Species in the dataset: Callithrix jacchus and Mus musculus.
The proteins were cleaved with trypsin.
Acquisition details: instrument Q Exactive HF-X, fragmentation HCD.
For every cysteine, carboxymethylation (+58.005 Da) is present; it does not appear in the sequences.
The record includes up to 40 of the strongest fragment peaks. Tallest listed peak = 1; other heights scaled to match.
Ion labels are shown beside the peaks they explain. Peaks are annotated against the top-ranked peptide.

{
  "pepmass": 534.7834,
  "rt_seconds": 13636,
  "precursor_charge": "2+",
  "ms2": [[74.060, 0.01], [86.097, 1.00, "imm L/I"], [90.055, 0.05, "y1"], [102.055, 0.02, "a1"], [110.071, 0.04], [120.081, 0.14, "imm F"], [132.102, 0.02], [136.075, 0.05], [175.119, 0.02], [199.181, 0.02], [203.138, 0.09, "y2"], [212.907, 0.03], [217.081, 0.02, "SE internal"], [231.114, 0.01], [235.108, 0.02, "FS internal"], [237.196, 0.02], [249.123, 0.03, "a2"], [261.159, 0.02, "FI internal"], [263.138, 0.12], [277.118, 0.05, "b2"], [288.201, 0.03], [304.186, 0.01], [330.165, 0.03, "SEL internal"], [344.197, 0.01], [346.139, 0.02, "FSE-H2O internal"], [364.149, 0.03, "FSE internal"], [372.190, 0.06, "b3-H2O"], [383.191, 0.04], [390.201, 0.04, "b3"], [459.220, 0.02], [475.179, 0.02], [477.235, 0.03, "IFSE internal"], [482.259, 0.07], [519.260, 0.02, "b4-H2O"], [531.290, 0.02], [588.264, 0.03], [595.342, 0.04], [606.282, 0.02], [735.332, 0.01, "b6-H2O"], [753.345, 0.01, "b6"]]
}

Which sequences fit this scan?
1. EFIFSELLA, probability 0.99

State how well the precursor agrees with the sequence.
The error is -1.6 ppm relative to the theoretical m/z of 534.7842.

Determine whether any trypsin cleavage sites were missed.
No.